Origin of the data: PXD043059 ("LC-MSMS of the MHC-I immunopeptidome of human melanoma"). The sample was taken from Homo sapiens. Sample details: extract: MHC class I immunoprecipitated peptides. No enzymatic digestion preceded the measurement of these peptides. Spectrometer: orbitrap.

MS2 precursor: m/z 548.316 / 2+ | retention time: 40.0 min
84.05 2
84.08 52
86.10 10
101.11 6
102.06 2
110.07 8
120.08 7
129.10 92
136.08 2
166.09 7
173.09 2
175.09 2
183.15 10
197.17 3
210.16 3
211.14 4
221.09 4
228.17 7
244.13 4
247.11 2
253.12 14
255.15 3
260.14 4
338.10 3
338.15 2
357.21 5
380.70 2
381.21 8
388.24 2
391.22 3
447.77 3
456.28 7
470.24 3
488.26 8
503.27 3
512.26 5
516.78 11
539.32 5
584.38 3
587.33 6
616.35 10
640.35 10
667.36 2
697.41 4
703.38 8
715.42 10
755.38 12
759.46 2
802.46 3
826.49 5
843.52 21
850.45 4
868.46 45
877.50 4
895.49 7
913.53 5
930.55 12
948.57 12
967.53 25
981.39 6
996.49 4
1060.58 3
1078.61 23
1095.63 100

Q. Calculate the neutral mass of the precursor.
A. 1094.617 Da, which is the difference m/z − 1.00728 multiplied by 2.

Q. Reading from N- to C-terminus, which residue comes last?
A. Residue: phenylalanine (F).

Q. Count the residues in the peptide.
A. Length: 9 residues.

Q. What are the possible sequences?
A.
1) KVLDKMKSF (0.99)

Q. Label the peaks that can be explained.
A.
84.08,immonium K-NH3
86.10,immonium L/I
101.11,a1
120.08,immonium F
166.09,y1
210.16,b2-H2O
211.14,b2-NH3
228.17,b2
253.12,y2
357.21,int LDK
381.21,y3
388.24,int KMK
456.28,b4
488.26,int LDKM
503.27,int DKMK
512.26,y4
539.32,precursor-H2O^2
584.38,b5
640.35,y5
697.41,b6-H2O
715.42,b6
755.38,y6
826.49,b7-NH3
843.52,b7
850.45,y7-H2O
868.46,y7
930.55,b8
967.53,y8
1095.63,precursor

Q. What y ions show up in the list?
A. y1, y2, y3, y4, y5, y6, y7 and y8.

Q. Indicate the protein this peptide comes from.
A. Glucose-6-phosphate isomerase (GPI, P06744), residues 124 to 132.

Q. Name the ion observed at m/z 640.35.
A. mz=640.35; ion=y5; description=the last 5 residues (KMKSF), charge 1+

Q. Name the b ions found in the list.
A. b2, b4, b5, b6, b7 and b8.